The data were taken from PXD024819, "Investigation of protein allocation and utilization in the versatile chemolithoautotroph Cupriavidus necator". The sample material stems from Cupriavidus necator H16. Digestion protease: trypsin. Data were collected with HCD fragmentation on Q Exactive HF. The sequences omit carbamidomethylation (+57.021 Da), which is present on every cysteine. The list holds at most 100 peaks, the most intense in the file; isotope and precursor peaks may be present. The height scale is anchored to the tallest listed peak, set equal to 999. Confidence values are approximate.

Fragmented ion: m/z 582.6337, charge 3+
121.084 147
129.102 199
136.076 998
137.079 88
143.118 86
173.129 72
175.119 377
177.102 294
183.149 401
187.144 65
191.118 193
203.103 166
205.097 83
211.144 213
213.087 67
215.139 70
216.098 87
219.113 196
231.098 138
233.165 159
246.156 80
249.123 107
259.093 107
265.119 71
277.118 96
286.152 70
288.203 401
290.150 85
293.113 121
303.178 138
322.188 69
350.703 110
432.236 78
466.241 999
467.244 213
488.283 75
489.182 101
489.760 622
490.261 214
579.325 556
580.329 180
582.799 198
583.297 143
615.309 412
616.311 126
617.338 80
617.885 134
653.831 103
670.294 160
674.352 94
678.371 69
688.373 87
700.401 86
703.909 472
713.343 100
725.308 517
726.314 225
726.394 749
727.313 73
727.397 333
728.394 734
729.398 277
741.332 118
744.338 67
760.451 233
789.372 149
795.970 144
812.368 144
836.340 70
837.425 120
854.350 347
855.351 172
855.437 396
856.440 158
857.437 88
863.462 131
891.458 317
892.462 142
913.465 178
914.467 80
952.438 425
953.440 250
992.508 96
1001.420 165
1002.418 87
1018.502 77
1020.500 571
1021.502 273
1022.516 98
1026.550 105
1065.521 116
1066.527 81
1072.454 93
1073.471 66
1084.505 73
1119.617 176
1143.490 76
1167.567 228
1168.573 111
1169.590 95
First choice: SLREELYEFIYQR
How sure: 0.99
Chemical formula: C80H120N20O24
Theoretical neutral mass: 1744.8784 Da
Intensity explained: 45%
Bonds covered: 8 of 12
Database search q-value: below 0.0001
From protein: DotU family type IV/VI secretion system protein (H16_B2417, Q0JYH5)
Residues: 164-176
Taxon: Cupriavidus necator
Measured neutral mass: 1744.879 Da
Stretches of unproven order: S1-E5
Assigned peaks:
466.241	y3
136.076	immonium Y
726.394	y5
728.394	b6
1020.500	b8
579.325	y4
615.309	b5
855.437	y6
175.119	y1
727.397	y5 13C
891.458	b7
729.398	b6 13C
1021.502	b8 13C
1167.567	b9
467.244	y3 13C
580.329	y4 13C
856.440	y6 13C
892.462	b7 13C
303.178	y2
863.462	a7
616.311	b5 13C
837.425	y6-18
1168.573	b9 13C
992.508	a8
137.079	immonium Y 13C
857.437	y6 13C2
700.401	a6
1018.502	y7
173.129	a2
286.152	y2-17